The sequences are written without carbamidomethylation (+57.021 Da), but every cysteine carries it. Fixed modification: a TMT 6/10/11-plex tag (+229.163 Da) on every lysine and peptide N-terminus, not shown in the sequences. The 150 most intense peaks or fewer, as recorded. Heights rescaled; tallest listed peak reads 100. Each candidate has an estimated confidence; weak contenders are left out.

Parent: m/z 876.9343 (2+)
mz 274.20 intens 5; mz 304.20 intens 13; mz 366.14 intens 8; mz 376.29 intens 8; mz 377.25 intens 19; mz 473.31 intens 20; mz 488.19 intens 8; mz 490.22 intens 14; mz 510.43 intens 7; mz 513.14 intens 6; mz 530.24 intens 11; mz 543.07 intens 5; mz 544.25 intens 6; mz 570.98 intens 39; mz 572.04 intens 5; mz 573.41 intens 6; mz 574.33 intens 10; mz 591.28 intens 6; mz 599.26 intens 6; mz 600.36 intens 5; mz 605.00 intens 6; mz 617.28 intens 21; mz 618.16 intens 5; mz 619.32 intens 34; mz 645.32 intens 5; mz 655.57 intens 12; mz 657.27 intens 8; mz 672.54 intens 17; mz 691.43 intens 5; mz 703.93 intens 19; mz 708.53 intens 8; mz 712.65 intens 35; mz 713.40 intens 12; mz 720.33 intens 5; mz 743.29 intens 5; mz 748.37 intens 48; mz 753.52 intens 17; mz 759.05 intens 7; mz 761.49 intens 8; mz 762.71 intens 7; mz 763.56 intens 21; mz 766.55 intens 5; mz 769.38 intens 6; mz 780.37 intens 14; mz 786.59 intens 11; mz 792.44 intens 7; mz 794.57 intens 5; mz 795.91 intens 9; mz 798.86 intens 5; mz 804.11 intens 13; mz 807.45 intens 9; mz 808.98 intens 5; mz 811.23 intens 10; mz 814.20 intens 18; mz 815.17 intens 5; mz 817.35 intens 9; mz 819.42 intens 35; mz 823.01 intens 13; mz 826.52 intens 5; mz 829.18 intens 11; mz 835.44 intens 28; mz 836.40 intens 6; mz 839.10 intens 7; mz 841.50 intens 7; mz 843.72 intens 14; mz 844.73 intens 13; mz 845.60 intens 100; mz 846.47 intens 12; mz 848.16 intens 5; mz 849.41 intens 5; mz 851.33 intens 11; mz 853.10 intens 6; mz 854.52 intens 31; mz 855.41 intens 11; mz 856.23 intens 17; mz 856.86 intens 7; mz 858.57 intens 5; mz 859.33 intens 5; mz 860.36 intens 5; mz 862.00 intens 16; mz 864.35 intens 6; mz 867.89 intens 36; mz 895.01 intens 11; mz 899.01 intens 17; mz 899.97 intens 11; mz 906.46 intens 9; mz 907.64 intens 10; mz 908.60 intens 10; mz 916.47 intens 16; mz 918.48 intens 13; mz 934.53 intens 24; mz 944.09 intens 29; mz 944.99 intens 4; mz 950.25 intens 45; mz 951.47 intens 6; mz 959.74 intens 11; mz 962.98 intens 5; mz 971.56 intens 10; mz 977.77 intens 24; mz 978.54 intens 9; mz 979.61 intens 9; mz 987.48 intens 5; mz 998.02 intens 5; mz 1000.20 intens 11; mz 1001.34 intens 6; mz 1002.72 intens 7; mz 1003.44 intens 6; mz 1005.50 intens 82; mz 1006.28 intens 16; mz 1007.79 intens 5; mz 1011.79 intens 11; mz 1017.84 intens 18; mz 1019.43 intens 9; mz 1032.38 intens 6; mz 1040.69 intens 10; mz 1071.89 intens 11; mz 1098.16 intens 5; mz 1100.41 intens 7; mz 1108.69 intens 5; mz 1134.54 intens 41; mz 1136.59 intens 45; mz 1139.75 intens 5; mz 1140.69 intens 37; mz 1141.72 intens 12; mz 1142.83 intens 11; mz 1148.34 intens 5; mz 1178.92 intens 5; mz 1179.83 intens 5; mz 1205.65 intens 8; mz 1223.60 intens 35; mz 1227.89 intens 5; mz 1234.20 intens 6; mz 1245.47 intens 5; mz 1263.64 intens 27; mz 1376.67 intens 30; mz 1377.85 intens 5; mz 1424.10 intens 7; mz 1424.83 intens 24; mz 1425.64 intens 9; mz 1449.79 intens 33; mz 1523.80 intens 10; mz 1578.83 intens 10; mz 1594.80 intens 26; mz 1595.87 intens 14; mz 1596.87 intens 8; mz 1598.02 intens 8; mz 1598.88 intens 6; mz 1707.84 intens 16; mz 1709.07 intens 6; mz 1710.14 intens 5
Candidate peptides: {"FLEESVAMSPEER": "99%"}
PTMs: only the fixed ones
Bonds covered: 11 of 12
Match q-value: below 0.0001
Peak labels: 304.20 (y_2); 377.25 (b_1); 490.22 (b_2); 530.24 (y_4); 599.26 (y_5-18); 617.28 (y_5); 618.16 (y_5+i); 619.32 (b_3); 720.33 (a_4); 748.37 (y_6); 807.45 (a_5); 817.35 (b_5-18); 819.42 (y_7); 835.44 (b_5); 836.40 (b_5+i); 867.89 (parent-18^2); 916.47 (b_6-18); 918.48 (y_8); 934.53 (b_6); 1005.50 (y_9); 1134.54 (y_10); 1136.59 (b_8); 1205.65 (b_9-18); 1223.60 (b_9); 1245.47 (y_11-18); 1263.64 (y_11); 1376.67 (y_12); 1377.85 (y_12+i); 1449.79 (b_11); 1578.83 (b_12)

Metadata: Organism: Rattus norvegicus. Sample details: strain: Han Wistar (RjHan:WI); time: 12 weeks on diet; diet: CDAA and CSAA animals mixed in one TMT plex. The protein sample was treated with trypsin for digestion. The instrument was Orbitrap Fusion Lumos, and the fragmentation method was CID. Fragment masses are of low resolution, good to about 0.5 m/z.